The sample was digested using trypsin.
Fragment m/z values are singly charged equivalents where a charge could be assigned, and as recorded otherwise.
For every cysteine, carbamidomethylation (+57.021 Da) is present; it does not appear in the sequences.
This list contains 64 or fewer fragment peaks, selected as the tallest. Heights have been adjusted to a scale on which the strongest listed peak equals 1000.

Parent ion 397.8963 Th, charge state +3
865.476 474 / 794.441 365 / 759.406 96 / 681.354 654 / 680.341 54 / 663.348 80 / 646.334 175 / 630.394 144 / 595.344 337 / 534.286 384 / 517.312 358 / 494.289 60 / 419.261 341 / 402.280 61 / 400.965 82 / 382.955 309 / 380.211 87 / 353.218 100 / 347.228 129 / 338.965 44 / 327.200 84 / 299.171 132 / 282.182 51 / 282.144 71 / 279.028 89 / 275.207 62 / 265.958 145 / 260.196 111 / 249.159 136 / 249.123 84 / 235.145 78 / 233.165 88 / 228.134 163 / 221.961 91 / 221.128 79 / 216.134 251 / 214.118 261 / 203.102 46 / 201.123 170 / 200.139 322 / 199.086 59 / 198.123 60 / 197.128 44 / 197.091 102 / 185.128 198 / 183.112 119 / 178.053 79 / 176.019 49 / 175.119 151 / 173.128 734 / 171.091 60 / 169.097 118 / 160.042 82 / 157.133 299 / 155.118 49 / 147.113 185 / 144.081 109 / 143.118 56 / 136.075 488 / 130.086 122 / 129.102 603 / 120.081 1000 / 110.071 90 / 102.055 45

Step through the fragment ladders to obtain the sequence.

The precursor at m/z 397.8963 with charge 3+ has a neutral mass of 1190.667 Da.

y fragments, read from the C-terminus, starting with one water and one proton (19.018):
y1 147.113: +128.095 = K
y2 275.207: +128.094 = K
y4 419.261: +144.054 = a gap that could be G + S
y5 534.286: +115.025 = D
y6 681.354: +147.068 = F
y7 794.441: +113.087 = L/I
y8 865.476: +71.035 = A
From the last y ion up to MH+: 326.20 = a gap that this step does not resolve

b ladder from the N-terminus, baseline proton = 1.007:
b2 214.118: +213.111 = a gap that could be G + R, or N + V
b3 327.200: +113.082 = L/I

Sequence with mass gaps: (213.111 Da)LALFD(144.054 Da)KK. I and L are not distinguished.

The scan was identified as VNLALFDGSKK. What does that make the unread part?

213.111 = VN (calculated 213.111)
144.054 = GS (calculated 144.053)
Peptide mass: 1190.666 Da (calculated).

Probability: 99%
Fragment assignments: 147.113 [y1] | 275.207 [y2] | 419.261 [y4] | 534.286 [y5] | 681.354 [y6] | 794.441 [y7] | 865.476 [y8] | 214.118 [b2] | 327.200 [b3] | 129.102 [y1-18] | 130.086 [y1-17] | 663.348 [y6-18] | 197.091 [b2-17] | 299.171 [NLA internal] | 120.081 [Imm-F]